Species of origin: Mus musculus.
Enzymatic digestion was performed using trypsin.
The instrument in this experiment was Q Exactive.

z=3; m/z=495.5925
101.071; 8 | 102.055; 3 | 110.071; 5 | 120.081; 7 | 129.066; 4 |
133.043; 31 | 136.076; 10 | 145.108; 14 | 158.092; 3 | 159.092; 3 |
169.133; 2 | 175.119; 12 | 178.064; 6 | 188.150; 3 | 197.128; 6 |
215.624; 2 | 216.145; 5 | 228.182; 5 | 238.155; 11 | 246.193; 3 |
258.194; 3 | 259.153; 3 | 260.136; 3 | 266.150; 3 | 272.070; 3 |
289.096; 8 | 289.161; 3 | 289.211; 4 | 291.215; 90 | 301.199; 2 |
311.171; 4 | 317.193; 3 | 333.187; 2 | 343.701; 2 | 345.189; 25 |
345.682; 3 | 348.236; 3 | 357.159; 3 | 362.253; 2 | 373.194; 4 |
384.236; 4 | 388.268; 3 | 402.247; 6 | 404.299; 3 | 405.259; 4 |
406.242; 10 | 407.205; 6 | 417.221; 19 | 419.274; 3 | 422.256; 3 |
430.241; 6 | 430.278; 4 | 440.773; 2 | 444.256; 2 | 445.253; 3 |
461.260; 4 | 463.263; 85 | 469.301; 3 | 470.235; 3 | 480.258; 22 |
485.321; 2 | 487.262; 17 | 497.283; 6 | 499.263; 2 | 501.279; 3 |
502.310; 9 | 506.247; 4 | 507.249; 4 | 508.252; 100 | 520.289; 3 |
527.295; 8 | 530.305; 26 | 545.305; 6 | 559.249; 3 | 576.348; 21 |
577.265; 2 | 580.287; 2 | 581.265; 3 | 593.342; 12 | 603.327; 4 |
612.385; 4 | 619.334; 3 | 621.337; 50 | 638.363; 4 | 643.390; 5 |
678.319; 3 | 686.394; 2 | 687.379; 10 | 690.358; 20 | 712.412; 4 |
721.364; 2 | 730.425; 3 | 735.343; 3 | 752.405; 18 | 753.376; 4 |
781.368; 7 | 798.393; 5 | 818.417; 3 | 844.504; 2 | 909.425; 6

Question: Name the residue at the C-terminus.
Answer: Lysine [K].

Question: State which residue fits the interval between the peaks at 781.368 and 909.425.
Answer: The spacing of 128.057 matches glutamine (Q), whose residue mass is 128.059.

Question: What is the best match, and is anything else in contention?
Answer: [iTRAQ4plex]-AEYLC[Carbamidomethyl]QIGDK[iTRAQ4plex]
How sure: confident

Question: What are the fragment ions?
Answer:
* 291.22 = y1
* 406.24 = y2
* 463.26 = y3
* 576.35 = y4
* 216.15 = b1
* 345.19 = b2
* 508.25 = b3
* 621.34 = b4
* 781.37 = b5
* 909.43 = b6
* 445.25 = y3-H2O
* 686.39 = y5-H2O
* 687.38 = y5-NH3
* 343.70 = y5-H2O^2+
* 603.33 = b4-H2O
* 188.15 = a1
* 317.19 = a2
* 480.26 = a3
* 593.34 = a4
* 753.38 = a5
* 289.10 = C[Carbamidomethyl]Q internal
* 101.07 = imm(Q)
* 102.06 = imm(E)
* 133.04 = imm(C(cam))
* 136.08 = imm(Y)
* 145.11 = cleaved tag

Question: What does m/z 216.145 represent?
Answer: m/z 216.145 = b1; the first residue (A), charge 1+.

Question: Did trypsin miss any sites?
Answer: Missed cleavages: none.

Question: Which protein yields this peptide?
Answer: 26S proteasome non-ATPase regulatory subunit 6 (Psmd6, Q99JI4), residues 108 to 117.

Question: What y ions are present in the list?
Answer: y1, y2, y3 and y4.